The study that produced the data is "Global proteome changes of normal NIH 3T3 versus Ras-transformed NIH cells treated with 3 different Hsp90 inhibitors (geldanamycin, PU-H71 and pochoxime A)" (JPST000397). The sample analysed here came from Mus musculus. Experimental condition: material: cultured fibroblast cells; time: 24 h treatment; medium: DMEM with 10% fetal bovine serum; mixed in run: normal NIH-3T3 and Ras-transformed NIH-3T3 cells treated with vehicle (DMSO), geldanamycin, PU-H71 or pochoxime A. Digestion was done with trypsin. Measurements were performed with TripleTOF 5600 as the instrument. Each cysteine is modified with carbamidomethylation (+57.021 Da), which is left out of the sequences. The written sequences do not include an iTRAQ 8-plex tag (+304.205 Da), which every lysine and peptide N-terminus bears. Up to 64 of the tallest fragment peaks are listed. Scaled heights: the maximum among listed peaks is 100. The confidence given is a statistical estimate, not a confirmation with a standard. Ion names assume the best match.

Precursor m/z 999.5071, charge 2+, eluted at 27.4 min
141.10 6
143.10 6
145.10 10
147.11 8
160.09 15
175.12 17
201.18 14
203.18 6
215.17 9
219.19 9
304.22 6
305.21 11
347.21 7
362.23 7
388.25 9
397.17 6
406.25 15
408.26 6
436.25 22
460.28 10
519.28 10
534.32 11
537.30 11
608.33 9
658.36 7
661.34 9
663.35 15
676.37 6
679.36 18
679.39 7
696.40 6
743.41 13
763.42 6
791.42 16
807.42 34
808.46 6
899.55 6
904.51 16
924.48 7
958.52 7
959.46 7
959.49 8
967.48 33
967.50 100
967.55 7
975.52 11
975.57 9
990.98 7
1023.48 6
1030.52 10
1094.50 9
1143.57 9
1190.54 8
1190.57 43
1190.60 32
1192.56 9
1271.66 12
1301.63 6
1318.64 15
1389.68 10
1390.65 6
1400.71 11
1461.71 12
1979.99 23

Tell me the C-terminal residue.
R, that is, arginine.

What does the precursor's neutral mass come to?
A neutral mass of 1997.000 Da follows from (m/z − 1.00728) × 2.

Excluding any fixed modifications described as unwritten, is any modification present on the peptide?
Yes, it bears oxidation on M9.

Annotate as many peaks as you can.
mz,ion
175.12,y1 +R
347.21,y3 +TA
460.28,y4 +L
1023.48,y9
1094.50,y10 +A
406.25,b1 +T
534.32,b2 +Q
663.35,b3 +E
791.42,b4 +Q
904.51,b5 +L
975.52,b6 +A
743.41,y7-CH4SO
1030.52,y10-CH4SO
1190.57,y11-NH3
1271.66,y12-CH4SO
1318.64,y12-NH3
1400.71,y13-CH4SO
958.52,b6-NH3
763.42,a4
967.50,precursor-CH4SO^2
990.98,precursor-NH3^2

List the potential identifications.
{"TQEQLASEM(ox)AELTAR": "99%"}

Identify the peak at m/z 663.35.
The annotation at m/z 663.35 is b3, which stands for the first 3 residues (TQE), charge 1+.